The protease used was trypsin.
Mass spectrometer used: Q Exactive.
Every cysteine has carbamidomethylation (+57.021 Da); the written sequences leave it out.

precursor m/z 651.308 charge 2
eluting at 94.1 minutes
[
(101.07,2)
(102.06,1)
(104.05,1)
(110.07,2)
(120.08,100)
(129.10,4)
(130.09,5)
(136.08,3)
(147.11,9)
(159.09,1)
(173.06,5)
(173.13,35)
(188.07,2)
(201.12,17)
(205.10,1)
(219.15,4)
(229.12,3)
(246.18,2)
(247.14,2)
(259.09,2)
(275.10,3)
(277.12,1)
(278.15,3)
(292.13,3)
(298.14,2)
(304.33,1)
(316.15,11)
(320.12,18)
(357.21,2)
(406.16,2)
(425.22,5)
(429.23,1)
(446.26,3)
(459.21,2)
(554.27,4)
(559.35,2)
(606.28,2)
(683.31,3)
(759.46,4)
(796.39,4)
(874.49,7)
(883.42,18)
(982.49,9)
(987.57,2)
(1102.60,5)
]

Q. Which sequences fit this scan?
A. DGFVSLEEFMK
Confidence: secure

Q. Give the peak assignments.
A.
147.11,y1
278.15,y2
425.22,y3
554.27,y4
683.31,y5
796.39,y6
883.42,y7
982.49,y8
173.06,b2
320.12,b3
129.10,y1-H2O
130.09,y1-NH3
292.13,a3
205.10,int GF
219.15,int FV-CO
247.14,int FV
259.09,int EE
277.12,int EF
406.16,int EEF
459.21,int SLEE
102.06,E immonium
104.05,M immonium
120.08,F immonium
Apparently also in the isolation window: SLDLDSIIAEVK, 2+, precursor 651.86. Ions: b2 201.12, y2 246.18, b3 316.15, b4 429.23, y4 446.26, y5 559.35, y7 759.46, y8 874.49, y9 987.57, y10 1102.60